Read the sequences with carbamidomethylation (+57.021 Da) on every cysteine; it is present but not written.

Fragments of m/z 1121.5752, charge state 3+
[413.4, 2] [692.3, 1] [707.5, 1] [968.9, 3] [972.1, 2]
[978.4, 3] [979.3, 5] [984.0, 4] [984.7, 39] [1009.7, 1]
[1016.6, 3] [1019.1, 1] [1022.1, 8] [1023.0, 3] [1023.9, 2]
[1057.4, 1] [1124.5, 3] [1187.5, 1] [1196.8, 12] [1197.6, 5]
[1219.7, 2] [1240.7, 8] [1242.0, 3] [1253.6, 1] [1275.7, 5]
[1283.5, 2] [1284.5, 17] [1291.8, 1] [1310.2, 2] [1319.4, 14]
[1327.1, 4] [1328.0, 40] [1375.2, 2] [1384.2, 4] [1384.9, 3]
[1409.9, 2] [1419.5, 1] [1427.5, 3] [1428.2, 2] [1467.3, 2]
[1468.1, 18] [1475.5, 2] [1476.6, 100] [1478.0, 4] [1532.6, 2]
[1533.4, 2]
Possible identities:
#1 [+42.0106]-SGLLPSLSSSFPLVQSEALGMPRTHGPKPSEN [90%]
Modifications: acetylation on the N-terminus | Share of listed intensity explained: 11% | Backbone bonds with an ion: 7 of 31 | Organism: Schizosaccharomyces pombe | Neutral mass: 3361.704 Da | Stretches of unproven order: S1-L3, L4-P5, F11-V14, Q15-N32
Marked peaks:
968.9,y18 2+
1022.1,y29 3+
1196.8,y22 2+
1283.5,y24 2+
1327.1,y25 2+
1384.2,y26 2+
1427.5,y27 2+
1532.6,y29 2+

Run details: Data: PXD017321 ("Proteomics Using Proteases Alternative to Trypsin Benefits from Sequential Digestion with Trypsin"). Derived from Schizosaccharomyces pombe OY26. The sample: strain: oy26; material: whole cell lysate; extract: in-gel digest with AspN. Digestion protease: Asp-N. MS/MS on LTQ Orbitrap Elite, fragmentation by CID. Fragment tolerance: 0.5 m/z.